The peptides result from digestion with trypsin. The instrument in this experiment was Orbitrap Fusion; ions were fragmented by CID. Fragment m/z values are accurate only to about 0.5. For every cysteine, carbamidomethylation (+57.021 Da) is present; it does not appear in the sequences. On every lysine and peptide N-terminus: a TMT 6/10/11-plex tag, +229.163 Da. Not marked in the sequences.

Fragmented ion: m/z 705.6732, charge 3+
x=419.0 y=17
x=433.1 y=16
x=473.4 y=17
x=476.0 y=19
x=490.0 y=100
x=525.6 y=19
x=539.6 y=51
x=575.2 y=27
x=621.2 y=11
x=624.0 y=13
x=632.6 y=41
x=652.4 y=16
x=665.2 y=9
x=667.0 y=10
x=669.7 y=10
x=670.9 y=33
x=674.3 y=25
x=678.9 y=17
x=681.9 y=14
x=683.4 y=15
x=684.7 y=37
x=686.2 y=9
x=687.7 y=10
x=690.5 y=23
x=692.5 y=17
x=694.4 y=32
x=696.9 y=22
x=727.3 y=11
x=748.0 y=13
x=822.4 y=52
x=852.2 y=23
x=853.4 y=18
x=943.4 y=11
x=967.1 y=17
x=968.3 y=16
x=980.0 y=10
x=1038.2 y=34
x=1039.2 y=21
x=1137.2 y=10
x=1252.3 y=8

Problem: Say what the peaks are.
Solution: 490.0 b6^2+ | 539.6 b7^2+ | 575.2 b8^2+ | 621.2 y5 | 632.6 b9^2+ | 694.4 y12^2+ | 727.3 b4 | 748.0 b11^2+ | 852.2 y7 | 967.1 y8 | 1038.2 y9 | 1039.2 y9 isotope | 1137.2 y10

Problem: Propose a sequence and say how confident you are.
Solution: HVCTHNVADCAFLEGR 99%